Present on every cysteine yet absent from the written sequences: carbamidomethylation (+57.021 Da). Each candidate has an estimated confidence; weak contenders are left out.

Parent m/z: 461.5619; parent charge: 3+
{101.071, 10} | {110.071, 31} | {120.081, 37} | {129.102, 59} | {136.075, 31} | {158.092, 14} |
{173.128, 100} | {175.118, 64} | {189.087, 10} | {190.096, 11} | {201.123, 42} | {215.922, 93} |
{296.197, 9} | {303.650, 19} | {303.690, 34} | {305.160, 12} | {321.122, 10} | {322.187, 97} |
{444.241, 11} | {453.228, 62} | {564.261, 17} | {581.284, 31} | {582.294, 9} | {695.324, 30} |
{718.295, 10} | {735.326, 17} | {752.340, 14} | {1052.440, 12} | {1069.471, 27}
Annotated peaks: 175.118 [y1 +R], 322.187 [y2 +F], 453.228 [y3 +M], 581.284 [y4 +Q], 695.324 [y5 +N], 752.340 [y6 +G], 1069.471 [y9 +SET], 201.123 [b2 +IS], 158.092 [y1-NH3], 305.160 [y2-NH3], 564.261 [y4-NH3], 735.326 [y6-NH3], 1052.440 [y9-NH3], 296.197 [b3-H2O], 173.128 [a2], 101.071 [Imm-Q], 120.081 [Imm-F]
Peptide call: ISISETGNQMFR
Certainty: confident, 99%
Not ruled out: none
Calculated monoisotopic mass: 1381.6660 Da; Precursor mass error: -1.5 ppm; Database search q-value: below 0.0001; Protein: Phosphoenolpyruvate-protein phosphotransferase (ptsI, P45595); Protein's organism: Streptococcus mutans; Observed mass: 1381.664 Da

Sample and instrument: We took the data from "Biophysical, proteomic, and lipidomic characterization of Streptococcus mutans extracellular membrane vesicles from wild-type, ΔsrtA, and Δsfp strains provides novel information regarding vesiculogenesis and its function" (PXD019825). Sample origin: Streptococcus mutans serotype C. Conditions of this sample: material: cytoplasmic membrane; medium: Terleckyj defined medium; genotype: wild type. Digested with trypsin. Data acquired on Q Exactive HF.